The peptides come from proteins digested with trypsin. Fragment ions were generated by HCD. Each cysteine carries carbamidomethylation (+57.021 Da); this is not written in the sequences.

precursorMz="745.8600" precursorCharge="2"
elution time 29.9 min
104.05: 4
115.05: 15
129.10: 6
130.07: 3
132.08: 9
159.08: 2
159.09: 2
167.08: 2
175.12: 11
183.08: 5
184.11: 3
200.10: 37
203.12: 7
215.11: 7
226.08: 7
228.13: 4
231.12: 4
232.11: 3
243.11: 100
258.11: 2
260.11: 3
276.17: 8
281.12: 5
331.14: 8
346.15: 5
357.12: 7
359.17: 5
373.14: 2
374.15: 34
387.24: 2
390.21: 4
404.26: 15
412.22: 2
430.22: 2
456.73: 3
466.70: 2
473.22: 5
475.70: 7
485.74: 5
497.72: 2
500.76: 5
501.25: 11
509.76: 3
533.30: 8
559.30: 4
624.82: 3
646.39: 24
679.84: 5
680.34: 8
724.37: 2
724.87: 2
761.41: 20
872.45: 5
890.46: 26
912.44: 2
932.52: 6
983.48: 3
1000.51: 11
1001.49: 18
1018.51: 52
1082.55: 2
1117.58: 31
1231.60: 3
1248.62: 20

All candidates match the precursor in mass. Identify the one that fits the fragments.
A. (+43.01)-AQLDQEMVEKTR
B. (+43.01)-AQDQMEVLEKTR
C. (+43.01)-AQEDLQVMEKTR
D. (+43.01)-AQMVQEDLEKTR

(+43.01)-AQMVQEDLEKTR, listed as D. Match counts for b and y ions: 8 for A, 9 for B, 8 for C and 17 for D.

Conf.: 0.90
Annotation: 175.12 (y1 +R), 276.17 (y2 +T), 404.26 (y3 +K), 533.30 (y4 +E), 646.39 (y5 +L), 761.41 (y6 +D), 890.46 (y7 +E), 1018.51 (y8 +Q), 509.76 (y8++), 1117.58 (y9 +V), 559.30 (y9++), 1248.62 (y10 +M), 624.82 (y10++), 115.05 (b1 +(+43.01)-A), 243.11 (b2 +Q), 374.15 (b3 +M), 473.22 (b4 +V), 387.24 (y3-NH3), 872.45 (y7-H2O), 1000.51 (y8-H2O), 1001.49 (y8-NH3), 500.76 (y8-H2O++), 501.25 (y8-NH3++), 1231.60 (y10-NH3), 679.84 (y11-H2O++), 680.34 (y11-NH3++), 226.08 (b2-NH3), 357.12 (b3-NH3), 215.11 (a2), 346.15 (a3), 203.12 (internal MV-CO), 228.13 (internal VQ), 231.12 (internal MV), 232.11 (internal QM-CO), 258.11 (internal QE), 260.11 (internal QM), 359.17 (internal QMV), 373.14 (internal QED), 104.05 (imm M)